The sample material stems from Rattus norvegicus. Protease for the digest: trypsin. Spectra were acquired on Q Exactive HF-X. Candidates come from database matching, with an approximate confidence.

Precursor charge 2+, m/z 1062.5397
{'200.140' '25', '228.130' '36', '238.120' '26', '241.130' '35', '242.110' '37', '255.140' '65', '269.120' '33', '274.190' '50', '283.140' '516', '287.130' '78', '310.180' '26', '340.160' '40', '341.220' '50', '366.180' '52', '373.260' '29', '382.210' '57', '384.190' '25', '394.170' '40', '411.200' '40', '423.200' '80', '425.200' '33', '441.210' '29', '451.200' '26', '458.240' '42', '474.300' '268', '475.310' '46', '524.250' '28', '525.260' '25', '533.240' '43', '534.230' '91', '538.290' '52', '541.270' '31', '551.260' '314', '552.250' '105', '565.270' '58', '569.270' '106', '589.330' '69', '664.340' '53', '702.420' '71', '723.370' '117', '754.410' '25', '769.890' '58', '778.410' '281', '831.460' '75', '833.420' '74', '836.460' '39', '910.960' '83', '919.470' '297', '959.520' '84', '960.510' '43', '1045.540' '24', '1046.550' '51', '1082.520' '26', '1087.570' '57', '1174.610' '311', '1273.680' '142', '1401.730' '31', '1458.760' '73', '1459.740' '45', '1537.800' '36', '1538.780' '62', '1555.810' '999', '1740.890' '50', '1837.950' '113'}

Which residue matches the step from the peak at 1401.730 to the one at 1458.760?
A residue mass of 57.021, that of glycine (G), matches the observed gap of 57.030.

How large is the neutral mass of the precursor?
Taking the proton mass 1.00728 off the m/z and then multiplying by 2 gives 2123.065 Da.

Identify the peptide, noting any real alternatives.
- GAGTPGQPGQVSQQELDTVVR, 99%

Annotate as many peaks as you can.
274.19 is y2, 283.14 is int PGQ, 340.16 is int GQPG, 366.18 is b5-H2O, 373.26 is y3, 382.21 is int PGQV, 384.19 is b5, 411.20 is int QPGQ, 423.20 is b6-H2O, 441.21 is b6, 474.30 is y4, 551.26 is b7-H2O, 552.25 is b7-NH3, 569.27 is b7, 589.33 is y5, 702.42 is y6, 769.89 is y14-NH3++, 778.41 is y14++, 831.46 is y7, 910.96 is y17-NH3++, 919.47 is y17++, 959.52 is y8, 1087.57 is y9, 1174.61 is y10, 1273.68 is y11, 1401.73 is y12, 1458.76 is y13, 1537.80 is y14-H2O, 1538.78 is y14-NH3, 1555.81 is y14, 1740.89 is y16, 1837.95 is y17

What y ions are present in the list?
y2, y3, y4, y5, y6, y7, y8, y9, y10, y11, y12, y13, y14, y16 and y17.

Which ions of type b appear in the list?
b5, b6 and b7.